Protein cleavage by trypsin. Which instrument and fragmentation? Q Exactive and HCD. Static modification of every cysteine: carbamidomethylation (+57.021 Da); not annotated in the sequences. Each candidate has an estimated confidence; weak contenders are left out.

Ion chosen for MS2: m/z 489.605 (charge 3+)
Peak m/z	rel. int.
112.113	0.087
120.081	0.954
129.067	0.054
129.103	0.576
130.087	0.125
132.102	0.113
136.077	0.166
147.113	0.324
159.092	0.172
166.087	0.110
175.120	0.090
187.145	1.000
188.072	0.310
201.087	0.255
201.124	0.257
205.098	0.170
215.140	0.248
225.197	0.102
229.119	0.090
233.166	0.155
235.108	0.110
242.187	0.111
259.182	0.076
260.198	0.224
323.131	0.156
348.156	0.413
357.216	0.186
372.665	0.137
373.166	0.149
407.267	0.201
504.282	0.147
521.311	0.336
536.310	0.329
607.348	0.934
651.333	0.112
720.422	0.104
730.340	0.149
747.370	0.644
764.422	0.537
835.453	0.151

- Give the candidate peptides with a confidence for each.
  KLDFQDIAEFIK (near certain, 99%)

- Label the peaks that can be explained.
  immonium F 120.081
y5 607.348
b6 747.370
y1-H2O 129.103
int AEF 348.156
y4 536.310
y1 147.113
int LD-CO 201.124
int AE 201.087
y2 260.198
y3 407.267
b3 357.216
y7 835.453
b6-NH3 730.340
b4 504.282
y1-NH3 130.087
b2 242.187
int LD 229.119

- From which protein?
  Agmatine deiminase (NEMVEDRAFT_v1g201408, A7RSD4), residues 29 to 40.

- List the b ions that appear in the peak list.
  b2, b3, b4 and b6.